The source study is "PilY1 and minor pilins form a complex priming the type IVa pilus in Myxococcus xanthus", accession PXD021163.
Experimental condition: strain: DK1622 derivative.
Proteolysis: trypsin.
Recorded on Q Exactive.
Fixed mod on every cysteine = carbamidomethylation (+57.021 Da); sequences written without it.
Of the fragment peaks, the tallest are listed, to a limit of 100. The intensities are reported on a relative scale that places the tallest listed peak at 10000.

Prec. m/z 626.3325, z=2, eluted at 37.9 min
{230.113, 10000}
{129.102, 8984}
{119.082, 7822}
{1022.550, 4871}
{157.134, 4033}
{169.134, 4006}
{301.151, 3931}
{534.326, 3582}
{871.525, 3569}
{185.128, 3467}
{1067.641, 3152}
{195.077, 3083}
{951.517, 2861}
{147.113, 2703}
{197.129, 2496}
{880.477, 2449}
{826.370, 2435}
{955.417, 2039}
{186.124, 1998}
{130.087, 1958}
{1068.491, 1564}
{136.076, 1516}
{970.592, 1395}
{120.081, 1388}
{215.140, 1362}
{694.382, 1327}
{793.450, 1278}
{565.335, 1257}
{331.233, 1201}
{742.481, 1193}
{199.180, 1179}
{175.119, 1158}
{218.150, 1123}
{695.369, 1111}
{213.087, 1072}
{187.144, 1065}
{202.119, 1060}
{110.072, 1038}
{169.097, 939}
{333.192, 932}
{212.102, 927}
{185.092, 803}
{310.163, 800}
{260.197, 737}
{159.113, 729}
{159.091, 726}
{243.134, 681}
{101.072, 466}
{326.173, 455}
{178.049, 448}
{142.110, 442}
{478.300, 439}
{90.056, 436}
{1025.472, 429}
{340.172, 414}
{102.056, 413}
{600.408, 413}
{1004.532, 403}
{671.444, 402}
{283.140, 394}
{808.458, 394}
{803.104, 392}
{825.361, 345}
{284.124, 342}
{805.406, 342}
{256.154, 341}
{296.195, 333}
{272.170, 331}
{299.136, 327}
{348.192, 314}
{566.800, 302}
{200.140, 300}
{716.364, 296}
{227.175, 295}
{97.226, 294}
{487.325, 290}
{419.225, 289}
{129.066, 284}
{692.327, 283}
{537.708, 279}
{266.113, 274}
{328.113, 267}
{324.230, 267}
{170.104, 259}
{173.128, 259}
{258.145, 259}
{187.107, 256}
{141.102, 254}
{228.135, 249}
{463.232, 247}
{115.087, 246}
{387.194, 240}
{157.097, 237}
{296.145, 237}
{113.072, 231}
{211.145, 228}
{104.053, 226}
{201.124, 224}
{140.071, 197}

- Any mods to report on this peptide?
  No modifications to list.

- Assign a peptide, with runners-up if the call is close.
  * TQAASVESFLAK 99%

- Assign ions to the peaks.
  b2 (230.113), y1-H2O (129.102), y10 (1022.550), b3 (301.151), y9 (951.517), y1 (147.113), y8 (880.477), y1-NH3 (130.087), imm F (120.081), y6 (694.382), y7 (793.450), y5 (565.335), y3 (331.233), y2 (218.150), b2-NH3 (213.087), a2 (202.119), b2-H2O (212.102), imm Q (101.072), y4 (478.300), imm E (102.056), y10-H2O (1004.532), b3-H2O (283.140), b3-NH3 (284.124), internal SFL (348.192), y11-H2O 2+ (566.800), y2-H2O (200.140), internal ASV (258.145), y2-NH3 (201.124)
Likely co-fragmented peptide: GKPVEAALNILK, charge 2, m/z 626.88; its peaks: b2 (186.124), y2 (260.197), y4 (487.325), y5 (600.408), y6 (671.444), y7 (742.481), y8 (871.525), y9 (970.592), y10 (1067.641)